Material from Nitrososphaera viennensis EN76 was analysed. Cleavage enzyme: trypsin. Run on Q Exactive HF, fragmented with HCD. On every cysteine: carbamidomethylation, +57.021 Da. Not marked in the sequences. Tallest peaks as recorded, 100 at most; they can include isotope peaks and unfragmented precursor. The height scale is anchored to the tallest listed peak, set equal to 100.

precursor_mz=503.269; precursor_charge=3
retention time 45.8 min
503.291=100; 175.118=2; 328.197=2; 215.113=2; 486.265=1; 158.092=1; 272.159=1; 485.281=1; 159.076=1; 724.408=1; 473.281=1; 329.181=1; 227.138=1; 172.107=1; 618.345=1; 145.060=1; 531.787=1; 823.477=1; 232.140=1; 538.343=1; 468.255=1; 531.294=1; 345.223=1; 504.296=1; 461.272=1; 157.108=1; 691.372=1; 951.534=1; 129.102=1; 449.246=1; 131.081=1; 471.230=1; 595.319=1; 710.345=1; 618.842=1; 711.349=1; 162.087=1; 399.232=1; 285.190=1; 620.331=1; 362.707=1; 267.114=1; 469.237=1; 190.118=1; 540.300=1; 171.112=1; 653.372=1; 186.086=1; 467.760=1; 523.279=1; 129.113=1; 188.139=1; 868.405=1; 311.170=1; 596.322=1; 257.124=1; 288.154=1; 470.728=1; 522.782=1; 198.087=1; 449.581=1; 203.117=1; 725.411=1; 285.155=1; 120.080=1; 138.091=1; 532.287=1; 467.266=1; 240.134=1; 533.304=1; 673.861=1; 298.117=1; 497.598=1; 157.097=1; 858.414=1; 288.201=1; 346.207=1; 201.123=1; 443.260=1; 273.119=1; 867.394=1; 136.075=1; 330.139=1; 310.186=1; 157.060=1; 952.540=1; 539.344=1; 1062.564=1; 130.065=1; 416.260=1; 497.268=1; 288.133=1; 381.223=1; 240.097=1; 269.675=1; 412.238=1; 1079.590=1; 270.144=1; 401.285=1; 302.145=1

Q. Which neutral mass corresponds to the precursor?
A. Applying (m/z − 1.00728) × 3 yields 1506.785 Da.

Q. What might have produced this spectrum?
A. SGQGVQQVADHIIR
Match probability: 0.99

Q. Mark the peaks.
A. 129.113 is imm R, 145.060 is b2, 157.108 is y1-H2O, 158.092 is y1-NH3, 175.118 is y1, 269.675 is y4 2+, 273.119 is b3, 285.155 is internal-QGV, 288.201 is y2, 302.145 is a4, 330.139 is b4, 362.707 is y6 2+, 401.285 is y3, 412.238 is y7 2+, 467.266 is y8-H2O 2+, 467.760 is y8-NH3 2+, 497.268 is precursor-H2O 3+, 497.598 is precursor-NH3 3+, 531.294 is y9-H2O 2+, 531.787 is y9-NH3 2+, 532.287 is y9-NH3 2+ iso1, 538.343 is y4, 539.344 is y4 iso1, 540.300 is y9 2+, 618.345 is y11 2+, 618.842 is y11 2+ iso1, 653.372 is y5, 673.861 is y12-NH3 2+, 724.408 is y6, 725.411 is y6 iso1, 823.477 is y7, 951.534 is y8, 952.540 is y8 iso1, 1062.564 is y9-NH3, 1079.590 is y9

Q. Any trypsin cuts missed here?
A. Zero missed sites.

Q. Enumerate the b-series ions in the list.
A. b2, b3 and b4.

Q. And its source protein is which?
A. Urease accessory protein UreG (ureG, A0A060HK87), residues 194 to 207.

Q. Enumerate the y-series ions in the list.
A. y1, y2, y3, y4, y5, y6, y7, y8, y9 and y11.